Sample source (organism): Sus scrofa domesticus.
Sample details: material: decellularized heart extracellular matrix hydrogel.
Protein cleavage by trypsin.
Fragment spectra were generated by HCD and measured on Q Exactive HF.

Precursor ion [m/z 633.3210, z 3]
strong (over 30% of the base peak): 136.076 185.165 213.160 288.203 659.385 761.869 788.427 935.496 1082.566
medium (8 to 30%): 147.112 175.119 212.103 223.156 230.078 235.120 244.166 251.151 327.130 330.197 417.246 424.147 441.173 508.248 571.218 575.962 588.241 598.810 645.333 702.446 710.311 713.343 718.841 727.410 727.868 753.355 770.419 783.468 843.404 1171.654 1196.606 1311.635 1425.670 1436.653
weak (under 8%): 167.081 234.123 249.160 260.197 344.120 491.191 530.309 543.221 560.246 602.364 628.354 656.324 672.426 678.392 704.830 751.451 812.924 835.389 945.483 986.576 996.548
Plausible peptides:
  VLYPNDNFFEGK[+57.0215]ELR, 90%
Modified residues: carbamidomethylation on K12
Chemical formula: C87H128N22O26
Calculated mass: 1896.9370 Da
Share of listed intensity explained: 75%
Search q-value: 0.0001
Order not fixed by the main ion series: V1-L2
Annotated peaks:
185.165 a2
136.076 imm(Y)
213.160 b2
935.496 y7
659.385 y5
788.427 y6
761.869 y12++
288.203 y2
1082.566 y8
175.119 y1
508.248 y12+++
327.130 internal PND
713.343 y11++
1196.606 y9
1425.670 y11
753.355 y12-NH3++
212.103 internal PN
1311.635 y10
441.173 internal PNDN
843.404 y13++
417.246 y3
230.078 internal ND
588.241 internal PNDNF
330.197 y5++
770.419 y6-H2O
598.810 y9++
656.324 y10++
344.120 internal NDN
491.191 internal NDNF
704.830 y11-NH3++
602.364 y4